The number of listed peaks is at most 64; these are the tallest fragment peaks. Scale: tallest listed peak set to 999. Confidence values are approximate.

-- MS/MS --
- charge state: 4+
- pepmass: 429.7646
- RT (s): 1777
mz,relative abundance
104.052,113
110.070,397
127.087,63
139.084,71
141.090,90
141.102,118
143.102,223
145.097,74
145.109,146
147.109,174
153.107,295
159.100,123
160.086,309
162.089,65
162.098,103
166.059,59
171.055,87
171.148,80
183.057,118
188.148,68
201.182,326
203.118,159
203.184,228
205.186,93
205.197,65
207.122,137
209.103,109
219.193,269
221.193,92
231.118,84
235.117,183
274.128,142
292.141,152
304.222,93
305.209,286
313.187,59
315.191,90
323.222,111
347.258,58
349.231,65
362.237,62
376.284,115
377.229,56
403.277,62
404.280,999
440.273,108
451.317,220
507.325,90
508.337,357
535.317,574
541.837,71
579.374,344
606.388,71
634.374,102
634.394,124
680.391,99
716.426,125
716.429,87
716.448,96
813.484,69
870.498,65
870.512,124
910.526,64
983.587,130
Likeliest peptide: [+304.2054]-VMVVLGPHAGK[+304.2054], high
PTMs: an iTRAQ 8-plex tag on the N-terminus and an iTRAQ 8-plex tag on K11
Chemical formula: C64[13C]14H134N20[15N]2O18S
Theoretical neutral mass: 1715.0378 Da
Error: -4.9 ppm
Bonds covered: 10 of 10
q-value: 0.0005
Protein: G-patch domain and KOW motifs-containing protein (Gpkow, Q56A08)
Location: 434-444
Measured neutral mass: 1715.029 Da
Identified fragments: 451.317 -> y1+, 508.337 -> y2+, 579.374 -> y3+, 716.429 -> y4+, 813.484 -> y5+, 870.512 -> y6+, 983.587 -> y7+, 541.837 -> y8++, 404.280 -> b1+, 535.317 -> b2+, 634.394 -> b3+, 376.284 -> a1+, 507.325 -> a2+, 606.388 -> a3+, 292.141 -> int(GPH), 104.052 -> imm M, 110.070 -> imm H, 305.209 -> whole tag

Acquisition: The specimen is from Mus musculus. Conditions of this sample: material: cultured fibroblast cells; time: 24 h treatment; medium: DMEM with 10% fetal bovine serum; mixed in run: normal NIH-3T3 and Ras-transformed NIH-3T3 cells treated with vehicle (DMSO), geldanamycin, PU-H71 or pochoxime A. Peptides were generated by digestion with trypsin. Instrument = TripleTOF 5600.